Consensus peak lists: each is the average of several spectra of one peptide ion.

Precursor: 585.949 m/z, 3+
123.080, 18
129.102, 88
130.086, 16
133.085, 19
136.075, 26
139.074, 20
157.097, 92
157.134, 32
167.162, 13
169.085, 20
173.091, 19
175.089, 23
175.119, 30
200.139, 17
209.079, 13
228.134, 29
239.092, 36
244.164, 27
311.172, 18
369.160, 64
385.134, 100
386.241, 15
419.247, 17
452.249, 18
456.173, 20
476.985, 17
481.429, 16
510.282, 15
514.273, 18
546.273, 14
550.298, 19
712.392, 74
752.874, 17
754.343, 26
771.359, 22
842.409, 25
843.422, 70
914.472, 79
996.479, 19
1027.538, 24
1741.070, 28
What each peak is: {"175.12": "y1 +R", "419.25": "y3 +ML", "712.39": "y6 +GHV", "843.42": "y7 +M", "914.47": "y8 +A", "1027.54": "y9 +L", "514.27": "y9 2+", "385.13": "b4", "456.17": "b5 +A"}
Assignment: Q[Gln->pyro-Glu]GTDAAMALAMGHVMLR
Estimated confidence: 0.99
Calculated monoisotopic mass: 1754.8266 Da; Backbone bonds with an ion: 8 of 16; From protein: Respiratory nitrate reductase 1 alpha chain (narG, P09152); Location: 300-316; Order not shown by the fragments: Q1-D4, A6-A8, G12-V14, M15-L16

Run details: Species of origin: Escherichia coli. Fragmentation mode: HCD.